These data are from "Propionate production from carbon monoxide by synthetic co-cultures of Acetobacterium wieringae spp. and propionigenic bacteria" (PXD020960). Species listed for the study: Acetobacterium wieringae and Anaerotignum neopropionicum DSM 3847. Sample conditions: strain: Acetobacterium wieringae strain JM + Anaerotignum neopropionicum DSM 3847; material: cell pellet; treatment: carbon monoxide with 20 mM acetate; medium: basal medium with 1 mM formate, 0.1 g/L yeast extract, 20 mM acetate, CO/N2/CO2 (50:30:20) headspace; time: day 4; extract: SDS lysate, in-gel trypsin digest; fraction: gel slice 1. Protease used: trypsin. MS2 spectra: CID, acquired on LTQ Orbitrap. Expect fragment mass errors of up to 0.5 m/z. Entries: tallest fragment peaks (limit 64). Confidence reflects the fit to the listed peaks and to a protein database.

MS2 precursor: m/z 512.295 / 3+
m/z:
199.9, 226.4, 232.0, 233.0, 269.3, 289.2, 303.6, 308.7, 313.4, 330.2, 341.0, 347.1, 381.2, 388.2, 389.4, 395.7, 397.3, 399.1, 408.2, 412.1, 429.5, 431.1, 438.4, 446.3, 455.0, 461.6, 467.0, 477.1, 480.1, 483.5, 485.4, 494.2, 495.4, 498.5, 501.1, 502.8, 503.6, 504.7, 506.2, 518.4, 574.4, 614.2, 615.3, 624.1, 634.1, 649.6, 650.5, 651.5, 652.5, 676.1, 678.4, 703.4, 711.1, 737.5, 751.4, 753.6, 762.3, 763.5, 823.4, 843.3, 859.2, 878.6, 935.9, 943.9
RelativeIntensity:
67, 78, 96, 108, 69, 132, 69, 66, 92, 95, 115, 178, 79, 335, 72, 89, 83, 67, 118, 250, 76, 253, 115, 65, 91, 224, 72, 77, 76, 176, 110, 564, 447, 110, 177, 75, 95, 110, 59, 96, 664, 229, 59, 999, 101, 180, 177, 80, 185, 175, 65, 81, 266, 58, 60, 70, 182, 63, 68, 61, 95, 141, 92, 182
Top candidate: ERPAPGDVVLLVGGR, 99%
Modifications: none; Elemental formula: C67H115N21O20; Monoisotopic mass: 1533.8627 Da; Bonds covered: 7 of 14; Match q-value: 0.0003; Stretches of unproven order: R2-V8, G14-R15
Ion assignments: y2 = 232.0, y3 = 289.2, y4 = 388.2, y4 isotope = 389.4, b8++ = 412.1, b9++ = 461.6, y5 = 501.1, b11++ = 574.4, y6 = 614.2, y6 isotope = 615.3, b12++ = 624.1, b13++ = 652.5, y14++ = 703.4